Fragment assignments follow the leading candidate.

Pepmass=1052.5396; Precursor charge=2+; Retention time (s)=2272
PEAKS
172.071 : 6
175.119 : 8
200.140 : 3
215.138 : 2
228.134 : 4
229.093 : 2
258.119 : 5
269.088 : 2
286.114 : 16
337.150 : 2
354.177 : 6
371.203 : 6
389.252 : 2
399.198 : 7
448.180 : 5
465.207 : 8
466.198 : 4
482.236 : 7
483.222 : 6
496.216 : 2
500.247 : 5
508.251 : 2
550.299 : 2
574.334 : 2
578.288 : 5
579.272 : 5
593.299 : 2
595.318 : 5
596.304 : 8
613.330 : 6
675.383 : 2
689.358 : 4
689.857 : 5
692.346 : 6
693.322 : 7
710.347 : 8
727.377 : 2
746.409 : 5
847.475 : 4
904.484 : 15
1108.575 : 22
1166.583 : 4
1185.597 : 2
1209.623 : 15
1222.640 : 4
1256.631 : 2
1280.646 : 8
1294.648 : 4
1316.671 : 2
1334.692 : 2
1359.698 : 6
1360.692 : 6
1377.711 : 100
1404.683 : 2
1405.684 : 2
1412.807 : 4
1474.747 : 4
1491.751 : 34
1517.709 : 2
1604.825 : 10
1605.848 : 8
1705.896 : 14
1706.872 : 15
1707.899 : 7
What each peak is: 175.119: y1 | 389.252: y3 | 574.334: y5 | 675.383: y6 | 746.409: y7 | 904.484: y9 | 1108.575: y11 | 1209.623: y12 | 1280.646: y13 | 1377.711: y14 | 689.358: y14²⁺ | 1491.751: y15 | 1604.825: y16 | 1705.896: y17 | 172.071: b2 | 286.114: b3 | 399.198: b4 | 500.247: b5 | 613.330: b6 | 727.377: b7 | 1359.698: y14-H2O | 1360.692: y14-NH3 | 1474.747: y15-NH3 | 269.088: b3-NH3 | 482.236: b5-H2O | 483.222: b5-NH3 | 595.318: b6-H2O | 596.304: b6-NH3 | 710.347: b7-NH3 | 258.119: a3 | 371.203: a4 | 200.140: int. NI-CO | 215.138: int. IT | 228.134: int. NI | 229.093: int. NN | 689.857: y14²⁺ isotope
First choice: GNNITLNPATGFGTATNATLR (prob. 99%)
Mods: none | Formula: C89H146N28O31 | Precursor error: -3.0 ppm | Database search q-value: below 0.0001 | Neutral mass: 2103.065 Da | Order not shown by the fragments: G1-N2, G11-F12, G13-T14, N17-A18, T19-L20

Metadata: Enzymatic digestion was performed using trypsin. Instrument | Q Exactive.